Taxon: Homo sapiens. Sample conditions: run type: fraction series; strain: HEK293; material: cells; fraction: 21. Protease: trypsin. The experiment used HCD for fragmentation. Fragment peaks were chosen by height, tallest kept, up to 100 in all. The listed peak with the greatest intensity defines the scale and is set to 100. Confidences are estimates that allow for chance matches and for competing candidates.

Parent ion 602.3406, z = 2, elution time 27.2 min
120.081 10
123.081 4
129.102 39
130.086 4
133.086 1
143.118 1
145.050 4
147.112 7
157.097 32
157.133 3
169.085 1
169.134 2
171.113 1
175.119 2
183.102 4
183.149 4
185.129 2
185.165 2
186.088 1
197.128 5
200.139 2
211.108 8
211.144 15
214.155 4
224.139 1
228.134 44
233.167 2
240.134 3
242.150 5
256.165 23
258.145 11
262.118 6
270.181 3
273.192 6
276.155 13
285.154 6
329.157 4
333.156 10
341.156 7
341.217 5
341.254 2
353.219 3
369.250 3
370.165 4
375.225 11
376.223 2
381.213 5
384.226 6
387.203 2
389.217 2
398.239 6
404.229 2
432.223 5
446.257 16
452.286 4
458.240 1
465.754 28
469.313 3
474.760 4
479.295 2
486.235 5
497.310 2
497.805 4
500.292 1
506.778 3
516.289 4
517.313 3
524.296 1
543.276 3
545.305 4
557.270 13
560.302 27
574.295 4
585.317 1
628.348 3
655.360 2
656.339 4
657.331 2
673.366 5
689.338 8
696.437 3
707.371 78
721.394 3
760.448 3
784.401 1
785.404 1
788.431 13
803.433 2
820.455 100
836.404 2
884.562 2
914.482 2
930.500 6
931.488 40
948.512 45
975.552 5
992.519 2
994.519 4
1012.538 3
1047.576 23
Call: GVVQLFNAVQ[+0.9840]K (prob. 99%)
Mods: deamidation on Q10 | Molecular formula: C55H90N14O16 | Theoretical neutral mass: 1202.6659 Da | Matched intensity: 70% | Protein match: RRP15-like protein (RRP15, Q9Y3B9) | Position in protein: 169-179 | Taxon: Homo sapiens | Stretches of unproven order: G1-V2
Peak annotations:
147.11  y1
276.16  y2
375.23  y3
446.26  y4
560.30  y5
707.37  y6
820.46  y7
948.51  y8
474.76  y8++
1047.58  y9
524.30  y9++
157.10  b2
256.17  b3
384.23  b4
497.31  b5
130.09  y1-NH3
258.15  y2-H2O
543.28  y5-NH3
803.43  y7-NH3
931.49  y8-NH3
479.30  b5-H2O
129.10  a2
469.31  a5
143.12  internal AV-CO
171.11  internal AV
186.09  internal NA
200.14  internal VQ-CO
214.16  internal QL-CO
228.13  internal VQ
242.15  internal QL
262.12  internal FN
285.15  internal NAV
333.16  internal FNA
341.22  internal VQL
389.22  internal QLF
432.22  internal FNAV
120.08  imm F